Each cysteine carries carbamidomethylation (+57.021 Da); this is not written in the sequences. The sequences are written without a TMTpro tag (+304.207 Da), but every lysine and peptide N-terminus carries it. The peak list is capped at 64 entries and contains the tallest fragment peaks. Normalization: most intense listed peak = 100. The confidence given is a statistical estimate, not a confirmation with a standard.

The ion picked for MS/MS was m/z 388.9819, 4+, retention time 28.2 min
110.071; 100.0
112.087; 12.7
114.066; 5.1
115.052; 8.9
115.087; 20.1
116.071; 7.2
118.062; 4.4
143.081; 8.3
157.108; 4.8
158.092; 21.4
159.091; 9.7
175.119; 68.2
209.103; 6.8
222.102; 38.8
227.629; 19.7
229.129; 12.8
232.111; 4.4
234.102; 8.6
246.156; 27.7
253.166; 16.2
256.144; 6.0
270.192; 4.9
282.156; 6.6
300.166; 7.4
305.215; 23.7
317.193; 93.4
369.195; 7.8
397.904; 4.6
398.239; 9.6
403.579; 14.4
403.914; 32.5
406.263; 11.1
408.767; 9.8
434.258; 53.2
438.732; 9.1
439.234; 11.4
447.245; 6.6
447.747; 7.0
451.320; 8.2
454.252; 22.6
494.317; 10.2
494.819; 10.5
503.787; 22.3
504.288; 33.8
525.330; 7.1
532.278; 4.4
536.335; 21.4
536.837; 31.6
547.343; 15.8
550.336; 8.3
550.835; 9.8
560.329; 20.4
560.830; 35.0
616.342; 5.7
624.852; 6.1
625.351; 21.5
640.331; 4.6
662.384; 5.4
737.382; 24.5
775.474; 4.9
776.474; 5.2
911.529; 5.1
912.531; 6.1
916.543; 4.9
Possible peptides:
#1 EILRPWHAAR | almost certain
Elemental formula: C65[13C]7H114N20[15N]2O16 | Monoisotopic mass: 1551.8959 Da | Explained intensity: 62% | From protein: Metastasis-associated protein MTA1 (MTA1, Q13330) | Position in protein: 488-497 | Species: Homo sapiens | Residues the ladder does not order: none
What each peak is: 110.071 is H immonium | 112.087 is R-NH3 immonium | 115.087 is AA-CO internal | 143.081 is AA internal | 157.108 is y1-H2O+ | 158.092 is y1-NH3+ | 159.091 is W immonium | 175.119 is y1+ | 209.103 is HA internal | 227.629 is y4++ | 229.129 is y2-NH3+ | 246.156 is y2+ | 270.192 is LR internal | 300.166 is y3-NH3+ | 305.215 is cleaved tag | 317.193 is y3+ | 369.195 is y6++ | 406.263 is a1+ | 408.767 is b4++ | 434.258 is b1+ | 438.732 is y7-NH3++ | 447.245 is y7++ | 447.747 is y7++ isotope | 454.252 is y4+ | 503.787 is y8++ | 547.343 is b2+ | 550.336 is b6++ | 550.835 is b6++ isotope | 560.329 is y9++ | 640.331 is y5+ | 737.382 is y6+

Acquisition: The sample was sourced from Homo sapiens. Experimental condition: material: cells. The proteins underwent trypsin digestion. Fragmentation type: HCD.